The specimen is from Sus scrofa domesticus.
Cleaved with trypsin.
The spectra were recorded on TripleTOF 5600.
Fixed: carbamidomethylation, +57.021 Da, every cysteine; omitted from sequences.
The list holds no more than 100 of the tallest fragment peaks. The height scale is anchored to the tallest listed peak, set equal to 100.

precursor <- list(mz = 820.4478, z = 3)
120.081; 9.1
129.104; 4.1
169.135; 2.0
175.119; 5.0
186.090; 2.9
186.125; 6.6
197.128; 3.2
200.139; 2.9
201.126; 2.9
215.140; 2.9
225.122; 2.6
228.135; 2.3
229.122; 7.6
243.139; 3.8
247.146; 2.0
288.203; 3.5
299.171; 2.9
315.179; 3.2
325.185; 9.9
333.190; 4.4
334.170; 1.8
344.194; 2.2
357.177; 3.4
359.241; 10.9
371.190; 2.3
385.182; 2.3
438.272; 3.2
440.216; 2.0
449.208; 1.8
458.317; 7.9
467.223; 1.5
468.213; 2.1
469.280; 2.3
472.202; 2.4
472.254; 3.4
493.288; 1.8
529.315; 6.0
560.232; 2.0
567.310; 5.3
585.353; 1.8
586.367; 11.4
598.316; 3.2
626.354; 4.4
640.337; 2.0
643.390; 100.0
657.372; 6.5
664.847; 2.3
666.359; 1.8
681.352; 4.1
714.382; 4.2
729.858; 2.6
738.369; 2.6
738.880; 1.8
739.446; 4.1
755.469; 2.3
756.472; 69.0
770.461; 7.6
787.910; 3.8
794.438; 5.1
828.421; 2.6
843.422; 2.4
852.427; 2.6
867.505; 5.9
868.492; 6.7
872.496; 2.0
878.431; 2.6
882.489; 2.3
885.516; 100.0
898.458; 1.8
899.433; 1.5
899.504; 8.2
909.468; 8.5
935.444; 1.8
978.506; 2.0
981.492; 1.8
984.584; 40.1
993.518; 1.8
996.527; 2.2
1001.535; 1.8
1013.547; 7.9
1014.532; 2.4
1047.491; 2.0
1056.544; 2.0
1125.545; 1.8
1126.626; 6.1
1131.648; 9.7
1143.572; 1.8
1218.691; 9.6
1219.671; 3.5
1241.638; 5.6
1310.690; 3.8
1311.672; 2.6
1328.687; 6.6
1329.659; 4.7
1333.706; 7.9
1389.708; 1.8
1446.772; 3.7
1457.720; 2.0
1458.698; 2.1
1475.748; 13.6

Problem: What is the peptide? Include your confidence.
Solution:
1. GKFPVQLENIDSFVELGQVALR (very strong, 99%)

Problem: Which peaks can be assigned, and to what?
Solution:
* 175.119 = y1
* 288.203 = y2
* 359.241 = y3
* 458.317 = y4
* 586.367 = y5
* 643.390 = y6
* 756.472 = y7
* 885.516 = y8
* 984.584 = y9
* 1131.648 = y10
* 1218.691 = y11
* 1333.706 = y12
* 1446.772 = y13
* 186.125 = b2
* 333.190 = b3
* 529.315 = b5
* 657.372 = b6
* 770.461 = b7
* 899.504 = b8
* 1013.547 = b9
* 1126.626 = b10
* 1241.638 = b11
* 1328.687 = b12
* 664.847 = b12 2+
* 1475.748 = b13
* 738.369 = b13 2+
* 787.910 = b14 2+
* 852.427 = b15 2+
* 1001.535 = b18 2+
* 626.354 = y6-NH3
* 739.446 = y7-NH3
* 867.505 = y8-H2O
* 868.492 = y8-NH3
* 315.179 = b3-H2O
* 640.337 = b6-NH3
* 882.489 = b8-NH3
* 996.527 = b9-NH3
* 1310.690 = b12-H2O
* 1311.672 = b12-NH3
* 1457.720 = b13-H2O
* 1458.698 = b13-NH3
* 729.858 = b13-NH3 2+
* 843.422 = b15-H2O 2+
* 169.135 = int(PV-CO)
* 197.128 = int(PV)
* 200.139 = int(VQ-CO)
* 228.135 = int(VQ)
* 247.146 = int(FV)
* 299.171 = int(LGQ)
* 325.185 = int(PVQ)
* 344.194 = int(FPV)
* 357.177 = int(LEN)
* 371.190 = int(QLE)
* 438.272 = int(PVQL)
* 472.202 = int(ENID)
* 472.254 = int(FPVQ)
* 120.081 = immonium F

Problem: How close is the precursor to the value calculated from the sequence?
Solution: -0.2 ppm, based on a calculated m/z of 820.4479.

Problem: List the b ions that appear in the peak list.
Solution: b2, b3, b5, b6, b7, b8, b9, b10, b11, b12, b13, b14, b15 and b18.

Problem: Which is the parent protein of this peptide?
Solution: Nicastrin (NCSTN, A0A8D1WQM0), residues 350 to 371; number of other genes with the same peptide: 21.

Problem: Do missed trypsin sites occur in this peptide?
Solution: 1 in total, after K2.